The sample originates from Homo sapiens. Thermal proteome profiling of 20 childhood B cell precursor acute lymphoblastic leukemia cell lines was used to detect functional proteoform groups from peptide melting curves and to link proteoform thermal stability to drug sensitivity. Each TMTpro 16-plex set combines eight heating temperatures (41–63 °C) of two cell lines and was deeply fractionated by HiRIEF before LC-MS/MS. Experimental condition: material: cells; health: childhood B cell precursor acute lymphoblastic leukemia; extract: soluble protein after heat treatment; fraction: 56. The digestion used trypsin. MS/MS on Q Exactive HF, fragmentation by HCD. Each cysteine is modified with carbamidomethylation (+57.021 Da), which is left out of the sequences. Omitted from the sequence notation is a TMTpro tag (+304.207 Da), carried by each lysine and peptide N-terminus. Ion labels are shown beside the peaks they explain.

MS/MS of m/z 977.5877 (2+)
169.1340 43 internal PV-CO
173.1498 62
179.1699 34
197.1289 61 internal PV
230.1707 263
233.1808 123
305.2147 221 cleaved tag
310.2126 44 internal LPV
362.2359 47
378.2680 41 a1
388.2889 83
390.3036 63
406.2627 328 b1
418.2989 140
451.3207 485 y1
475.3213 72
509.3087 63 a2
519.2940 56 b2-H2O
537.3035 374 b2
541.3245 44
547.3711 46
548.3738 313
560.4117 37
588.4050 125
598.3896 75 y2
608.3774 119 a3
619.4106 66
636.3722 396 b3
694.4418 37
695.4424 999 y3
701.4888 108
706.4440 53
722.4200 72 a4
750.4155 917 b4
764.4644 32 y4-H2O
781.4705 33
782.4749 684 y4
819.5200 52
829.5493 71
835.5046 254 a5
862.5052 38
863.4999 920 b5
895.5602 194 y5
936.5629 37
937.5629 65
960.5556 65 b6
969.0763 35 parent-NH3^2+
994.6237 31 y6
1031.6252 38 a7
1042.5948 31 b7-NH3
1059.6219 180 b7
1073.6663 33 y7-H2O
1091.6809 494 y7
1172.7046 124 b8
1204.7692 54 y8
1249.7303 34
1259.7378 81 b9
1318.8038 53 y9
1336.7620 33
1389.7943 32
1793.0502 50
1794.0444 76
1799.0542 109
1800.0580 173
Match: TMVNLPVISPFK
P(correct): 99%
Modifications: only the fixed ones
Formula: C79[13C]14H154N16[15N]4O22S
Monoisotopic mass: 1953.1618 Da
Precursor mass error: -0.5 ppm
Share of listed intensity explained: 75%
Backbone bonds with an ion: 11 of 11
Taxon: Homo sapiens
Stretches of unproven order: none
Looks chimeric with: IGLIQFCLSAPK (2+, m/z 978.09): b2 475.32, y2 548.37, b3 588.41, y3 619.41, b4 701.49, y4 706.44, b5 829.55, b8 1249.73, b9 1336.76